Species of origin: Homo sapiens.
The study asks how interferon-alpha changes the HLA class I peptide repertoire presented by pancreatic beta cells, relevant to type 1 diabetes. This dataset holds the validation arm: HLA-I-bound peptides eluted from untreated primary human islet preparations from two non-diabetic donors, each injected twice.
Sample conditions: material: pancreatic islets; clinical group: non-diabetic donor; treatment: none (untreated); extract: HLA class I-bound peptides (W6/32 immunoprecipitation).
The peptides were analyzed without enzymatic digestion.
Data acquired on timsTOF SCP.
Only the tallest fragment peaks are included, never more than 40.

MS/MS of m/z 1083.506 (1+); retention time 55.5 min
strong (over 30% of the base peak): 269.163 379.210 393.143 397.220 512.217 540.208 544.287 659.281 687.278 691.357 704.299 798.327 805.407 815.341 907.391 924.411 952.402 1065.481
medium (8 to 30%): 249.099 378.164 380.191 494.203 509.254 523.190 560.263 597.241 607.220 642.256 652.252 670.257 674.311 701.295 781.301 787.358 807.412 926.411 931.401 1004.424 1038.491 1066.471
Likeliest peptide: YDNFFQHL
Confidence: secure
Modified residues: none
Bond coverage: 6 of 7
Neutral mass: 1082.499 Da
Peaks accounted for: 269.163 y2+, 379.210 y3-H2O+, 393.143 b3+, 397.220 y3+, 512.217 a4+, 523.190 b4-NH3+, 540.208 b4+, 544.287 y4+, 560.263 int FFQH, 659.281 a5+, 670.257 b5-NH3+, 687.278 b5+, 691.357 y5+, 798.327 b6-NH3+, 805.407 y6+, 815.341 b6+, 924.411 a7+, 952.402 b7+, 1065.481 prec-H2O+, 1066.471 prec-NH3+